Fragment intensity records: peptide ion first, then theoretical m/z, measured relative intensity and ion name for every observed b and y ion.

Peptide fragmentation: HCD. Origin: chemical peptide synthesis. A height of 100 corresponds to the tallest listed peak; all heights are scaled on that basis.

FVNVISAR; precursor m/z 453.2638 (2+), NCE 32
175.1190	9	y(1)
246.1561	2	y(2)
247.1441	17	b(2)
333.1881	13	y(3)
361.1870	12	b(3)
446.2722	35	y(4)
460.2554	1	b(4)
545.3406	19	y(5)
659.3835	100	y(6)
758.4519	9	y(7)

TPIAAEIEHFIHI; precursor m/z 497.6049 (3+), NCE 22
132.1019	7	y(1)
199.1077	29	b(2)
269.1608	9	y(2)
312.1918	13	b(3)
333.6897	9	y(5)^2
382.2449	2	y(3)
383.2289	7	b(4)
398.2110	2	y(6)^2
454.7531	7	y(7)^2
481.7507	7	b(9)^2
519.2744	7	y(8)^2
529.3133	7	y(4)
554.7929	36	y(9)^2
555.2849	22	b(10)^2
583.3086	4	b(6)
590.3115	100	y(10)^2
611.8270	2	b(11)^2
646.8535	93	y(11)^2
666.3722	7	y(5)
680.3564	13	b(12)^2
695.3799	27	y(12)^2
696.3926	7	b(7)
795.4148	2	y(6)

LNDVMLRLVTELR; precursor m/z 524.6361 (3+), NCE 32
175.1190	5	y(1)
228.1343	11	b(2)
288.2030	23	y(2)
343.1612	9	b(3)
417.2456	1	y(3)
443.7771	4	y(7)^2
500.3191	12	y(8)^2
518.2933	10	y(4)
565.8394	56	y(9)^2
615.3735	39	y(10)^2
617.3617	3	y(5)
672.8870	96	y(11)^2
729.9085	100	y(12)^2

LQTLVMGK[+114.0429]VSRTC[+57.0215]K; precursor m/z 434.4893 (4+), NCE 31
147.1128	11	y(1)
242.1499	18	b(2)
307.1435	3	y(2)
331.5150	4	y(7)^3
343.1976	21	b(3)
375.7000	4	y(6)^2
394.2024	5	y(9)^3
408.1911	3	y(3)
443.2553	2	b(11)^3
456.2816	8	b(4)
496.7689	27	y(7)^2
525.2797	86	y(8)^2
530.2814	6	b(13)^3
555.3501	4	b(5)
564.2922	3	y(4)
590.7999	100	y(9)^2
640.3341	30	y(10)^2
651.3243	18	y(5)
696.8762	6	y(11)^2
750.3927	21	y(6)
1049.5520	5	y(8)

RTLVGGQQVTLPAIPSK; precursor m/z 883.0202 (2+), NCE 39
147.1128	42	y(1)
234.1448	79	y(2)
331.1976	100	y(3)
371.2401	4	b(3)
420.7379	12	b(8)^2
444.2816	6	y(4)
470.3085	22	b(4)
520.7960	10	b(10)^2
527.3300	7	b(5)
584.3515	10	b(6)
612.3715	5	y(6)
712.4100	20	b(7)
840.4686	27	b(8)
939.5370	8	b(9)
1040.5847	17	b(10)
1153.6688	18	b(11)
1250.7216	5	b(12)
1321.7587	22	b(13)
1434.8428	6	b(14)

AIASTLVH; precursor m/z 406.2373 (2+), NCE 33
156.0768	100	y(1)
185.1284	36	b(2)
255.1452	40	y(2)
256.1656	2	b(3)
368.2292	7	y(3)
469.2769	6	y(4)
556.3090	12	y(5)
627.3461	34	y(6)

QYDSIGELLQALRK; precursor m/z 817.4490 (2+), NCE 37
147.1128	2	y(1)
292.1292	7	b(2)
303.2139	7	y(2)
407.1561	6	b(3)
416.2980	5	y(3)
421.2845	1	y(7)^2
487.3351	12	y(4)
494.1881	5	b(4)
514.3166	3	y(9)^2
614.3746	2	y(11)^2
615.3937	17	y(5)
728.4777	21	y(6)
744.3963	6	b(13)^2
841.5618	26	y(7)
970.6044	14	y(8)
1027.6259	100	y(9)
1140.7100	17	y(10)
1227.7419	24	y(11)
1342.7689	28	y(12)
1505.8323	3	y(13)

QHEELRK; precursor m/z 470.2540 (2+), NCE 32
147.1128	11	y(1)
266.1248	7	b(2)
303.2139	8	y(2)
397.2012	100	b(6)^2
406.2247	42	y(6)^2
416.2980	27	y(3)
545.3406	38	y(4)
674.3832	94	y(5)
793.3951	2	b(6)
811.4421	6	y(6)

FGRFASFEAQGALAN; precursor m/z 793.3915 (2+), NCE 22
133.0608	5	y(1)
204.0979	10	y(2)
317.1819	16	y(3)
361.1983	4	b(3)
388.2191	3	y(4)
445.2405	10	y(5)
507.2456	2	b(9)^2
508.2667	2	b(4)
571.2749	11	b(10)^2
573.2991	9	y(6)
579.3038	11	b(5)
599.7856	29	b(11)^2
635.3042	100	b(12)^2
644.3362	8	y(7)
666.3358	5	b(6)
691.8462	86	b(13)^2
727.3647	59	b(14)^2
773.3788	4	y(8)
813.4042	10	b(7)
920.4472	2	y(9)
942.4468	15	b(8)
1007.4792	2	y(10)
1013.4839	16	b(9)
1141.5425	28	b(10)
1198.5640	7	b(11)
1269.6011	25	b(12)
1382.6852	7	b(13)
1453.7223	1	b(14)

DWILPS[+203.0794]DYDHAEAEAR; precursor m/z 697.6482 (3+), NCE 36
175.1190	7	y(1)
246.1561	18	y(2)
302.1135	100	b(2)
392.1908	6	y(7)^2
415.1976	22	b(3)
446.2358	9	y(4)
531.2360	5	y(9)^2
588.7495	7	y(10)^2
646.3155	12	y(6)
783.3744	32	y(7)
898.4013	9	y(8)
1061.4647	15	y(9)
1176.4916	3	y(10)

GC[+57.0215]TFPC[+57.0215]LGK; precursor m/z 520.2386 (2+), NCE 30
147.1128	9	y(1)
204.1343	7	y(2)
218.0594	25	b(2)
287.6545	6	y(5)^2
317.2183	7	y(3)
319.1071	8	b(3)
361.1887	4	y(6)^2
477.2490	6	y(4)
574.3018	100	y(5)
721.3702	32	y(6)
822.4178	42	y(7)